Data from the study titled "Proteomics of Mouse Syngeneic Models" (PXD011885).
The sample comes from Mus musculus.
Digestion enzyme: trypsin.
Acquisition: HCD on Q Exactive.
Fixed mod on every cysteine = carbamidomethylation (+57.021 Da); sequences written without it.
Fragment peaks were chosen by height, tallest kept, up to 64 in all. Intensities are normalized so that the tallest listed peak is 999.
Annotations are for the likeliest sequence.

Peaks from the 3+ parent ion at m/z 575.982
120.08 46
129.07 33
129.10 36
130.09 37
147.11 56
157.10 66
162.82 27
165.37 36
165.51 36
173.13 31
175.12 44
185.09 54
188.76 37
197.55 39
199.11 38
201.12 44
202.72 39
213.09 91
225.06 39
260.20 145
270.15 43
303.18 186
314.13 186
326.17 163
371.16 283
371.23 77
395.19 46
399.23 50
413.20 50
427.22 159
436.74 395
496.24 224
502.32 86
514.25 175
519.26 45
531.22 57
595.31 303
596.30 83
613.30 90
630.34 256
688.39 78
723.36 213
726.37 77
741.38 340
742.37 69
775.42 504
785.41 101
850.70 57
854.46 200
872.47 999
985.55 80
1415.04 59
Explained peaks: 129.10 (y1-H2O), 130.09 (y1-NH3), 147.11 (y1), 157.10 (internal PS-CO), 173.13 (internal LS-CO), 185.09 (internal PS), 199.11 (b2), 201.12 (internal LS), 213.09 (internal PD), 260.20 (y2), 314.13 (b3), 326.17 (internal PDL), 371.16 (internal PSAD), 371.23 (y3-H2O), 413.20 (internal PDLS), 427.22 (b4), 436.74 (y8++), 496.24 (b5-H2O), 502.32 (y4), 514.25 (b5), 595.31 (b6-H2O), 688.39 (y6), 723.36 (b7-H2O), 741.38 (b7), 775.42 (y7), 854.46 (b8), 872.47 (y8), 985.55 (y9)
Suggested sequence: TPDLSVQLPSADLELK, secure
Modifications: none; Formula: C76H128N18O27; Calculated mass: 1724.9196 Da; Cleavages seen: 11 of 15; From protein: AHNAK nucleoprotein 2 (Ahnak2, A0A7N9VR94); Organism: Mus musculus; Measured neutral mass: 1724.924 Da; Residues the ladder does not order: T1-P2, V6-Q7, A11-D12, L13-E14